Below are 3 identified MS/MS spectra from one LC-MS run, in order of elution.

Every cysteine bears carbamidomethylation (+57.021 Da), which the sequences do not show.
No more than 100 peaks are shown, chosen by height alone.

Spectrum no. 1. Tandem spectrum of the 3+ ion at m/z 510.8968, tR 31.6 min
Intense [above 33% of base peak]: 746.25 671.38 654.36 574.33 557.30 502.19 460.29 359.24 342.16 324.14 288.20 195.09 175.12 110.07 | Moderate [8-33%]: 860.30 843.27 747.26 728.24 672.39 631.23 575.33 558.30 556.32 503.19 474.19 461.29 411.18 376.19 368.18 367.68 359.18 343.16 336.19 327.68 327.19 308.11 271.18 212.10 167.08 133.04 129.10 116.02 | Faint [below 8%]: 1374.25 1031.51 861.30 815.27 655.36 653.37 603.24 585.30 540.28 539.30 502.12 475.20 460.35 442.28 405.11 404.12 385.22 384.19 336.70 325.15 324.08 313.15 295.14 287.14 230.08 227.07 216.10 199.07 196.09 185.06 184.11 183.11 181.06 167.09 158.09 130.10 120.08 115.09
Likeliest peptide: HGFCEDNPNTALR (confident)
Chemical formula: C63H95N21O22S; Error: +0.3 ppm; Bonds covered: 11 of 12
Labelled peaks: 175.12 [y1] | 288.20 [y2] | 359.24 [y3] | 460.29 [y4] | 574.33 [y5] | 671.38 [y6] | 336.19 [y6²⁺] | 195.09 [b2] | 342.16 [b3] | 502.19 [b4] | 631.23 [b5] | 746.25 [b6] | 860.30 [b7] | 158.09 [y1-NH3] | 271.18 [y2-NH3] | 442.28 [y4-H2O] | 556.32 [y5-H2O] | 557.30 [y5-NH3] | 653.37 [y6-H2O] | 654.36 [y6-NH3] | 327.19 [y6-H2O²⁺] | 327.68 [y6-NH3²⁺] | 324.14 [b3-H2O] | 728.24 [b6-H2O] | 843.27 [b7-NH3] | 167.09 [a2] | 474.19 [a4] | 603.24 [a5] | 184.11 [internal-NP-CO] | 212.10 [internal-NP] | 216.10 [internal-NT] | 230.08 [internal-DN] | 287.14 [internal-NTA] | 295.14 [internal-PNT-H2O] | 308.11 [internal-FC] | 313.15 [internal-PNT] | 384.19 [internal-PNTA] | 405.11 [internal-CED] | 110.07 [imm H] | 120.08 [imm F] | 133.04 [imm C(cam)] | 196.09 [b2 iso1] | 325.15 [b3-H2O iso1] | 336.70 [y6²⁺ iso1] | 343.16 [b3 iso1] | 461.29 [y4 iso1] | 475.20 [a4 iso1] | 503.19 [b4 iso1] | 558.30 [y5-NH3 iso1] | 575.33 [y5 iso1] | 655.36 [y6-NH3 iso1] | 672.39 [y6 iso1] | 861.30 [b7 iso1]

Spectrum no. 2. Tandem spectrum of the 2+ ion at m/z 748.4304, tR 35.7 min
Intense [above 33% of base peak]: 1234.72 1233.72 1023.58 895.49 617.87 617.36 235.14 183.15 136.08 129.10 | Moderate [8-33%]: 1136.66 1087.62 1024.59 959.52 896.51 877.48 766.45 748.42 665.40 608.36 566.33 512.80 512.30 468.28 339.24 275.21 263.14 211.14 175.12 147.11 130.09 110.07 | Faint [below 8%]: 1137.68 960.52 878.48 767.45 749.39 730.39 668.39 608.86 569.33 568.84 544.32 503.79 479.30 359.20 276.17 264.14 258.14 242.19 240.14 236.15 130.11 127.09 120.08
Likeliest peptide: YVPLKETVSGFKK (confident)
Chemical formula: C71H114N16O19; Error: +1.1 ppm; Bonds covered: 10 of 12
Labelled peaks: 147.11 [y1] | 275.21 [y2] | 479.30 [y4] | 566.33 [y5] | 665.40 [y6] | 766.45 [y7] | 895.49 [y8] | 1023.58 [y9] | 512.30 [y9²⁺] | 1136.66 [y10] | 568.84 [y10²⁺] | 1233.72 [y11] | 617.36 [y11²⁺] | 263.14 [b2] | 129.10 [y1-H2O] | 130.09 [y1-NH3] | 877.48 [y8-H2O] | 503.79 [y9-NH3²⁺] | 608.36 [y11-H2O²⁺] | 235.14 [a2] | 183.15 [internal-PL-CO] | 211.14 [internal-PL] | 240.14 [internal-KE-H2O] | 242.19 [internal-LK] | 258.14 [internal-KE] | 276.17 [internal-FK] | 339.24 [internal-PLK] | 468.28 [internal-PLKE] | 569.33 [internal-PLKET] | 668.39 [internal-PLKETV] | 120.08 [imm F] | 136.08 [imm Y] | 130.11 [y1-H2O iso1] | 236.15 [a2 iso1] | 264.14 [b2 iso1] | 512.80 [y9²⁺ iso1] | 608.86 [y11-H2O²⁺ iso1] | 617.87 [y11²⁺ iso1] | 767.45 [y7 iso1] | 1024.59 [y9 iso1] | 1234.72 [y11 iso1]

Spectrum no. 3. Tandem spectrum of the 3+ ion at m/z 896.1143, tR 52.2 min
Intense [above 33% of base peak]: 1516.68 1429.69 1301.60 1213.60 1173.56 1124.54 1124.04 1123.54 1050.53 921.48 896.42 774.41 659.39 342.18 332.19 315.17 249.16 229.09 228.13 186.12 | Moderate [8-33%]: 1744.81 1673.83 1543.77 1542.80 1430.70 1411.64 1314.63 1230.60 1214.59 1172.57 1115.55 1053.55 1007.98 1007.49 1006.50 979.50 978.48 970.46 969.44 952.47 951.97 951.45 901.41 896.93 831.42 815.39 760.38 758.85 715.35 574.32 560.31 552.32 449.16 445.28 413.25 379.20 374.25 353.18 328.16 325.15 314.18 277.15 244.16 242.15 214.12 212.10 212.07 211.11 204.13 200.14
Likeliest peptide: INNVSQQGTAMIKEGHFAADEIQGK (confident)
Chemical formula: C114H184N34O39S; Error: +1.1 ppm; Bonds covered: 17 of 24
Labelled peaks: 204.13 [y2] | 332.19 [y3] | 445.28 [y4] | 574.32 [y5] | 760.38 [y7] | 831.42 [y8] | 978.48 [y9] | 1115.55 [y10] | 1172.57 [y11] | 1301.60 [y12] | 1429.69 [y13] | 715.35 [y13²⁺] | 1542.80 [y14] | 1673.83 [y15] | 951.97 [y18²⁺] | 1123.54 [y21²⁺] | 228.13 [b2] | 342.18 [b3] | 186.12 [y2-H2O] | 315.17 [y3-NH3] | 1007.49 [y19-NH3²⁺] | 211.11 [b2-NH3] | 325.15 [b3-NH3] | 200.14 [a2] | 314.18 [a3] | 214.12 [internal-NV] | 229.09 [internal-NN] | 242.15 [internal-IQ] | 328.16 [internal-NNV] | 1124.04 [y21²⁺ iso1] | 1124.54 [y21²⁺ iso2] | 1430.70 [y13 iso1]
Likely also present: YLSDTYEFDVGEARK (2+, m/z 896.92): 277.15 [b2] | 374.25 [y3] | 560.31 [y5] | 659.39 [y6] | 774.41 [y7] | 921.48 [y8] | 1314.63 [y11] | 1516.68 [y13]

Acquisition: Organism of origin: Dreissena polymorpha. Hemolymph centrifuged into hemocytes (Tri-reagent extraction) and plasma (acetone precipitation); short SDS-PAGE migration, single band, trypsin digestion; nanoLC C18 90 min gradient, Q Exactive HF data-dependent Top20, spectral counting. enzyme=trypsin. Instrument of acquisition: Q Exactive HF.